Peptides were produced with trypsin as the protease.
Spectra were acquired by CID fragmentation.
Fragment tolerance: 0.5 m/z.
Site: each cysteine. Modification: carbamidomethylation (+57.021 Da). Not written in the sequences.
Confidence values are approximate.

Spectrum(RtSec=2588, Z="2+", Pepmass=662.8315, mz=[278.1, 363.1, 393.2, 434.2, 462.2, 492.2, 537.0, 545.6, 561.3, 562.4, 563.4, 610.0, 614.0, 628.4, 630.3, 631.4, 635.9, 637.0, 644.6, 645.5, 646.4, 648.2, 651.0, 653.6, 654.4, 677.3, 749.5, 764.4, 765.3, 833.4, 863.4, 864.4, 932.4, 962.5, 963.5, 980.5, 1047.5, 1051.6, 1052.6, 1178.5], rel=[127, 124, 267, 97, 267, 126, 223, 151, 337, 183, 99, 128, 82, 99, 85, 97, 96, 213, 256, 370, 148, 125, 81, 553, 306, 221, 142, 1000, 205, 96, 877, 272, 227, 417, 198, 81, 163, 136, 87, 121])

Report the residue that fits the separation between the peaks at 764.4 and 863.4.
The separation is 99.0, consistent with valine (V) at residue mass 99.1.

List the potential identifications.
#1 FSQVVSNAVDMK: 0.99

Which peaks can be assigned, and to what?
278.1 → y2
393.2 → y3
492.2 → y4
677.3 → y6
764.4 → y7
863.4 → y8
962.5 → y9
363.1 → b3
462.2 → b4
561.3 → b5
648.2 → b6
833.4 → b8
932.4 → b9
1047.5 → b10
1178.5 → b11
630.3 → b6-H2O
434.2 → a4
653.6 → precursor-H2O++
765.3 → y7 iso1
864.4 → y8 iso1
963.5 → y9 iso1

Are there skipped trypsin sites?
No missed sites.

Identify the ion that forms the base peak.
Assignment for m/z 764.4: y7, i.e. the last 7 residues (SNAVDMK), charge 1+.

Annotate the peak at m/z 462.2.
Assignment for m/z 462.2: b4, i.e. the first 4 residues (FSQV), charge 1+.